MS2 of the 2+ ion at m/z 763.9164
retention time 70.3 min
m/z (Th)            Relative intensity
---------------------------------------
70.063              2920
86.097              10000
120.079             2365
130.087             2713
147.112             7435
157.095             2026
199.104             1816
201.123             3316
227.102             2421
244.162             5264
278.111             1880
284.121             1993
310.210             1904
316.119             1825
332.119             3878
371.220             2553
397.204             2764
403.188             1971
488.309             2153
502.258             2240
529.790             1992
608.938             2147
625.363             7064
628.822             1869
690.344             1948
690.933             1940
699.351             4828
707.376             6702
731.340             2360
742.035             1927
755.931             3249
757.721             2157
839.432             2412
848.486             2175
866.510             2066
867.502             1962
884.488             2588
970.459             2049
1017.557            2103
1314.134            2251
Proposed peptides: {"LPEGITGEELDIIK": "90%"}
Intensity explained: 33%; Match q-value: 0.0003; From protein: Putative splicing factor 3A subunit 1 (L484_014978, W9SAG2); Location: 182-195; Precursor neutral mass: 1525.818 Da; Order not fixed by the main ion series: P2-G4, T6-L10, D11-I13
Marked peaks:
70.06	imm P
86.10	imm L/I
130.09	y1-NH3
147.11	y1
284.12	int. PEG
397.20	b4
488.31	y4
707.38	y13²⁺
1017.56	y9

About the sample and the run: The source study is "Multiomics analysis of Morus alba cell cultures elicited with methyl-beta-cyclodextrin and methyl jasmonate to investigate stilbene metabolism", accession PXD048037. Origin (species): Morus alba. Lyophilized cells washed, phenol protein extraction, methanol/ammonium acetate precipitation, trypsin digestion, C18 cleanup; Agilent 1290 UHPLC with AdvanceBio Peptide mapping column, 3-40% ACN gradient, 6550 iFunnel Q-TOF, Auto MS/MS top 20, label-free. Digest: trypsin. Fragment spectra were generated by CID and measured on 6550 iFunnel Q-TOF LC/MS.